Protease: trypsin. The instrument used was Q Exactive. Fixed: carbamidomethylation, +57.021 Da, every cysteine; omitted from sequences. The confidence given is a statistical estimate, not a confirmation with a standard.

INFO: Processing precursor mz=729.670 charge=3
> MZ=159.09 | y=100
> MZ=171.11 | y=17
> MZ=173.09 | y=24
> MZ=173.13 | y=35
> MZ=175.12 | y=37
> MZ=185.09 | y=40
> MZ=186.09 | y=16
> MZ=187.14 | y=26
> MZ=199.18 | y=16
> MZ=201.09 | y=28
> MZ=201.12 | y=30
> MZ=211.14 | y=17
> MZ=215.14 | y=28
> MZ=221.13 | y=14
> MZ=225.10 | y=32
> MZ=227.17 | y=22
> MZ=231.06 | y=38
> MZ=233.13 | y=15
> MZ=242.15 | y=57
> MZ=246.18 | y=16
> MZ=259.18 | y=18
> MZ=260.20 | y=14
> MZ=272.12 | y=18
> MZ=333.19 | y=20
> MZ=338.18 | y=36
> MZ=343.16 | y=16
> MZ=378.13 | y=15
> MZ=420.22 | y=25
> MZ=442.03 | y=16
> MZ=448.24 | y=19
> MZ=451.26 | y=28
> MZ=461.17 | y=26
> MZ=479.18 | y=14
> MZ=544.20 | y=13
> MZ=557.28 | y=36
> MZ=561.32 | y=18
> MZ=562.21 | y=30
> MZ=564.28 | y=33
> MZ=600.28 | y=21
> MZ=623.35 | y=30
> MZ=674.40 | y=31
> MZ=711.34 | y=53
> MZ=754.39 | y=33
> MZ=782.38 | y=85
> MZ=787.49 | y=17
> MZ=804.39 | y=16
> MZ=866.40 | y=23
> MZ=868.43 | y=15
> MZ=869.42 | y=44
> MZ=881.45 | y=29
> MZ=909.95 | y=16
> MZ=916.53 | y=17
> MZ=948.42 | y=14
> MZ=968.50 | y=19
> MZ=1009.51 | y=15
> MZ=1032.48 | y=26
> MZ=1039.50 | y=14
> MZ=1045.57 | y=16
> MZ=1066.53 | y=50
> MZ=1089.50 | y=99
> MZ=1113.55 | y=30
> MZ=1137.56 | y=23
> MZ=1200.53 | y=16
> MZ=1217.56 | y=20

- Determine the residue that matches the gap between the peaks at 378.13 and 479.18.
  A gap of 101.05 fits threonine (T), residue mass 101.05.

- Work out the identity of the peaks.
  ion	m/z
y2	333.19
y3	420.22
y5	564.28
y6	711.34
y7	782.38
y8	881.45
y10	1009.51
y11	1066.53
y12	1137.56
y17++	804.39
b2	231.06
b3	378.13
b4	479.18
b4-H2O	461.17
b5-H2O	562.21
internal AGG	186.09
internal TPSG	343.16
imm. W	159.09

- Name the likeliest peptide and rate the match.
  {"DDFTTPSGTQAGGAVAFGSSWK": "firm, 99%"}
Likely co-fragmented peptide: GALQGYDMSTFIR, 2+, precursor 729.86. Ions: y1 175.12, b3 242.15, y5 623.35, y6 754.39, y7 869.42, y8 1032.48, y9 1089.50, y10 1217.56